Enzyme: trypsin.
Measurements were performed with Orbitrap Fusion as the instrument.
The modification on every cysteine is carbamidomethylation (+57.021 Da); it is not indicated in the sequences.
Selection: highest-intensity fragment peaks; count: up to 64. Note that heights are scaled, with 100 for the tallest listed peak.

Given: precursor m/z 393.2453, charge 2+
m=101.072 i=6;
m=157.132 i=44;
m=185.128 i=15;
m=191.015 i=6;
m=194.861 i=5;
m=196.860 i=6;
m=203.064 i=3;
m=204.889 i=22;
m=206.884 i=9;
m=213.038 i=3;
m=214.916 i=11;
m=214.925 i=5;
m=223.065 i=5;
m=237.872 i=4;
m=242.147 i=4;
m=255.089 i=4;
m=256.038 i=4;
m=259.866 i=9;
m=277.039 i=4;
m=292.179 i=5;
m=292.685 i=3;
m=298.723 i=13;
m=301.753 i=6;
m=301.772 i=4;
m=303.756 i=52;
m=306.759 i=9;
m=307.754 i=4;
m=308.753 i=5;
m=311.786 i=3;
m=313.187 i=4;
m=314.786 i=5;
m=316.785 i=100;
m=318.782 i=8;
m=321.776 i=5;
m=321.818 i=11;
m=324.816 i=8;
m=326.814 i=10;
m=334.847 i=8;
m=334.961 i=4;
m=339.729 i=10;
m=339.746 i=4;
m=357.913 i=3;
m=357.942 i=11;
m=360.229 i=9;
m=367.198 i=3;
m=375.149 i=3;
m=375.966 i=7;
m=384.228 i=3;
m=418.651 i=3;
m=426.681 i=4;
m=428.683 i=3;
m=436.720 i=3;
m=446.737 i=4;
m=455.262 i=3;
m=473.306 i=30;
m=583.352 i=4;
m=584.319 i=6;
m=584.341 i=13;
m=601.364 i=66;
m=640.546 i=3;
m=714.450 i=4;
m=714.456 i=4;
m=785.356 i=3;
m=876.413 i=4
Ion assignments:
| m/z | ion |
|---|---|
| 360.23 | y4 |
| 473.31 | y5 |
| 601.36 | y6 |
| 714.45 | y7 |
| 185.13 | b2 |
| 313.19 | b3 |
| 584.34 | y6-NH3 |
| 157.13 | a2 |
| 101.07 | imm. Q |
Putative IDs:
1) ALQIAAAK	high, 95%
Modifications: none
Calculated mass: 784.4807 Da
Share of listed intensity explained: 29%
Bonds covered: 4 of 7
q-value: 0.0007
Measured neutral mass: 784.476 Da
Residues the ladder does not order: A5-K8